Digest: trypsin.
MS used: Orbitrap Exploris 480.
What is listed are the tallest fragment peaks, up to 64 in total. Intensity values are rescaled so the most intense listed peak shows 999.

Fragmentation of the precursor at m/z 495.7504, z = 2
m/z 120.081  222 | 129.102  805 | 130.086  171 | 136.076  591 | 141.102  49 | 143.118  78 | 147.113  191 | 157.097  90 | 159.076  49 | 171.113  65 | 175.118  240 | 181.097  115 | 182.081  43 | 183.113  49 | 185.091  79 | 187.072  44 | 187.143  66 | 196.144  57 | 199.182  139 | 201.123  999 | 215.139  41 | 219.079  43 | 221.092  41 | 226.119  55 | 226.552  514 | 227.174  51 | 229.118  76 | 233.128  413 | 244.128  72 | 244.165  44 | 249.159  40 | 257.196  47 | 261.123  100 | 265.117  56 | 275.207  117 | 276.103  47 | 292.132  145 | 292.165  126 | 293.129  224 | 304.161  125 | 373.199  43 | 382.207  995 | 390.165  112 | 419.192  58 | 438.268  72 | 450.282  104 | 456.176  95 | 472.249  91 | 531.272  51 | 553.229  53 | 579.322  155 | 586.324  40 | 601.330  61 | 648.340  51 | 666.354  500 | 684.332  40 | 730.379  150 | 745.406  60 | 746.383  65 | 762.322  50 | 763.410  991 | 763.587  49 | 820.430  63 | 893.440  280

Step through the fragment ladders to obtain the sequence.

The 2+ precursor ion, m/z 495.7504, has neutral mass 989.486 Da.

y series, read from the C-terminus, starting from water plus a proton (19.018):
y1 147.113: +128.095 = K
y2 275.207: +128.094 = K
y3 438.268: +163.061 = Y
y4 601.330: +163.062 = Y
y5 730.379: +129.049 = E
y6 893.440: +163.061 = Y
From the final y ion to the full peptide (MH+): 97.05 = P

We read the b series from the N-terminus, starting from a proton (1.007):
b2 261.123: +260.116 = perhaps L/I + M(+15.99), or P + Y (order unknown)
b3 390.165: +129.042 = E
b4 553.229: +163.064 = Y
The whole peptide (MH+ - H2O) lies 419.25 above the last b ion, matching a gap (residues unknown)

matched_peptide = PYEYYKK; calculated_mass = 989.486 Da.

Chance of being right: 99%
Ions assigned:
129.102,y1-18
130.086,y1-17
136.076,Imm-Y
147.113,y1
233.128,a2
257.196,y2-18
261.123,b2
275.207,y2
390.165,b3
438.268,y3
456.176,int(YEY)
553.229,b4
601.330,y4
730.379,y5
893.440,y6